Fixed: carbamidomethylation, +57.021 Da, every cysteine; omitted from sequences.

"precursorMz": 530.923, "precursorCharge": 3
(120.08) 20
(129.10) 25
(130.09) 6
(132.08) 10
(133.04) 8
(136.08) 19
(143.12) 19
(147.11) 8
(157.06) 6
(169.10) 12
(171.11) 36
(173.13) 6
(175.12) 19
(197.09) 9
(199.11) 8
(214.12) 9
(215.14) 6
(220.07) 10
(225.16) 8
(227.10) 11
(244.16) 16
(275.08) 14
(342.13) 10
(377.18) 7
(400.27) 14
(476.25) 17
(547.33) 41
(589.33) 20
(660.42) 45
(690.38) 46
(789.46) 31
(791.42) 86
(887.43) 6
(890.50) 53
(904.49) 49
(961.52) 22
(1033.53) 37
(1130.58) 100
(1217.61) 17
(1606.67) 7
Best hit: VNCSPEDELFRPK
ID confidence: very high, 99%
Modified residues: only the fixed ones | Theoretical neutral mass: 1589.7508 Da | Explained intensity: 54% | Precursor neutral mass: 1589.747 Da | Stretches of unproven order: V1-N2
Peak labels:
* 120.08 = immonium F
* 129.10 = y1-H2O
* 130.09 = y1-NH3
* 133.04 = immonium C(cam)
* 147.11 = y1
* 197.09 = b2-NH3
* 199.11 = int. PE-CO
* 214.12 = b2
* 227.10 = int. PE
* 244.16 = y2
* 275.08 = int. NC
* 342.13 = int. PED
* 400.27 = y3
* 547.33 = y4
* 660.42 = y5
* 789.46 = y6
* 904.49 = y7
* 1033.53 = y8
* 1130.58 = y9
* 1217.61 = y10
Apparently also in the isolation window: VAVTTLVSDR (2+, m/z 530.80): b2 171.11, y1 175.12, y3 377.18, y4 476.25, y5 589.33, y6 690.38, y7 791.42, y8 890.50, y9 961.52

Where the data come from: Sampled organism(s): Schistosoma mansoni. The peptides result from digestion with trypsin. Which instrument? Q Exactive HF.